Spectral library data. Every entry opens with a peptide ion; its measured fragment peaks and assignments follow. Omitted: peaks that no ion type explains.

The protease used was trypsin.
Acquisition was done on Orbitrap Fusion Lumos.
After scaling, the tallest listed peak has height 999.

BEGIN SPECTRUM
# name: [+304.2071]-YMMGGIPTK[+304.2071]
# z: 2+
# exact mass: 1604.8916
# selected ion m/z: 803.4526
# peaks
1007.585  140 y7+
957.487  471 b6+
929.493  245 a6+
876.546  111 y6+
844.402  425 b5+
730.360  147 b3+
649.421  999 y3+
599.320  158 b2+
552.371  96 y2+
468.278  280 b1+
451.320  263 y1+
440.282  109 a1+
305.215  171 tag ion
END SPECTRUM
Conf.: 0.99

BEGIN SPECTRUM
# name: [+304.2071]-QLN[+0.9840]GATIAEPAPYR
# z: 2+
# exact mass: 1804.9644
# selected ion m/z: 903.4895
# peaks
1373.708  134 y13+
1261.622  544 y12+ isotope
1260.617  356 y12+
1243.603  67 y12-NH3+
1242.621  60 y12-H2O+
1203.650  189 b9+
1145.594  999 y11+
1074.613  71 b8+
1018.543  63 y9+ isotope
1017.531  56 y9+
894.983  185 parent-NH3++
890.486  97 b6+
872.485  55 b6-H2O+
803.402  80 y7+
789.442  64 b5+
718.403  55 b4+
661.384  613 b3+
603.324  844 y5+
586.295  102 y5-NH3+
546.356  319 b2+
518.360  46 a2+
435.235  133 y3+
433.273  751 b1+
418.208  272 y3-NH3+
405.278  117 a1+
305.214  166 tag ion
261.122  54 PY internal
175.119  104 y1+
END SPECTRUM
Conf.: 0.99

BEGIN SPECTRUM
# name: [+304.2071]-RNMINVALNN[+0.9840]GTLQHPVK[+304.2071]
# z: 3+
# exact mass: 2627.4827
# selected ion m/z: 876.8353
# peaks
1844.990  70 b14+
1827.975  23 b14-NH3+
1817.007  44 a14+
1502.810  20 b11+
1445.783  270 b10+
1330.754  78 b9+
1216.711  73 b8+
1188.720  29 a8+
1183.709  39 y8+
1103.630  51 b7+
1032.591  47 b6+
1004.602  45 a6+
991.527  91 b15++
922.999  128 b14++
871.159  140 parent-NH3+++
858.974  70 b13++
802.428  102 b12++
793.923  68 b12-NH3++
793.423  55 b12-H2O++
784.499  111 y4+
766.488  72 y4-H2O+
751.904  39 b11++
723.395  182 b10++
714.883  25 b10-NH3++
665.881  71 b9++
649.872  47 y9++
647.440  999 y3+
608.860  72 b8++
592.358  107 y8++
552.318  134 b7++
550.388  133 y2+
516.800  42 b6++
467.266  68 b5++
451.319  292 y1+
392.752  102 y4++
324.224  59 y3++
305.214  20 tag ion
235.118  25 HP internal
110.071  111 imm(H)
END SPECTRUM
Conf.: 0.99